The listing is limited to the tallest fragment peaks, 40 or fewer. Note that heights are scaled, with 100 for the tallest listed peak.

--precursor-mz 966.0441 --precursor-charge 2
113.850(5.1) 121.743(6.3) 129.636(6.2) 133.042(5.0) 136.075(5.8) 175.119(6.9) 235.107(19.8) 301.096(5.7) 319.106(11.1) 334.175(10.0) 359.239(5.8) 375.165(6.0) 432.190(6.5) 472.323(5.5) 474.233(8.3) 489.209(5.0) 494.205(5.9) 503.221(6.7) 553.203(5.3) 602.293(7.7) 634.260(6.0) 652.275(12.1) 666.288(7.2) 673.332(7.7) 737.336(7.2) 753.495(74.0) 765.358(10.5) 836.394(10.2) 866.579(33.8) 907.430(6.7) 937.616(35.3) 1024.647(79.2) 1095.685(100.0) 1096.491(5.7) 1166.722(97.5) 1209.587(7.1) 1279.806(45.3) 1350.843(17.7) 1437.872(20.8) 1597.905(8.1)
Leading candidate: YAVC[+57.0215]SALAASAIPALLLAR
Confidence: 99%
Modifications: carbamidomethylation on C4; Formula: C87H147N23O24S; Theoretical neutral mass: 1930.0710 Da; Precursor mass error: +1.4 ppm; Explained intensity: 88%; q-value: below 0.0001; Source protein: Large ribosomal subunit protein uL4 C-terminal domain-containing protein (AXG93_2779s1090, A0A176W4M1); Measured neutral mass: 1930.074 Da; Order taken from the database: Y1-A2, P13-L15, L17-A18
Peak annotations:
113.850(5.1)(none) 121.743(6.3)(none) 129.636(6.2)(none) 133.042(5.0)(immonium C(cam)) 136.075(5.8)(immonium Y) 175.119(6.9)(y1) 235.107(19.8)(b2) 301.096(5.7)(internal-C[+57.0215]SA-H2O) 319.106(11.1)(internal-C[+57.0215]SA) 334.175(10.0)(b3) 359.239(5.8)(y3) 375.165(6.0)(none) 432.190(6.5)(internal-C[+57.0215]SAL) 472.323(5.5)(y4) 474.233(8.3)(none) 489.209(5.0)(none) 494.205(5.9)(b4) 503.221(6.7)(none) 553.203(5.3)(none) 602.293(7.7)(none) 634.260(6.0)(b6-H2O) 652.275(12.1)(b6) 666.288(7.2)(none) 673.332(7.7)(none) 737.336(7.2)(none) 753.495(74.0)(y7) 765.358(10.5)(b7) 836.394(10.2)(b8) 866.579(33.8)(y8) 907.430(6.7)(b9) 937.616(35.3)(y9) 1024.647(79.2)(y10) 1095.685(100.0)(y11) 1096.491(5.7)(none) 1166.722(97.5)(y12) 1209.587(7.1)(none) 1279.806(45.3)(y13) 1350.843(17.7)(y14) 1437.872(20.8)(y15) 1597.905(8.1)(y16)

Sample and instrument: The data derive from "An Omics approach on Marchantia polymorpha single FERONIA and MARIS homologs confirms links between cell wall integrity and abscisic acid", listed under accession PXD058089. Taxon: Marchantia polymorpha. Sample conditions: run type: fraction series; material: thallus with rhizoids; pooled conditions: Tak-1, Tak-2, Mpfer-1, Mpmri-1; extract: strong cation exchange fractionation; fraction: SCX fraction 8. Protein digestion was performed with trypsin. Instrument: Q Exactive Plus; fragmentation: HCD.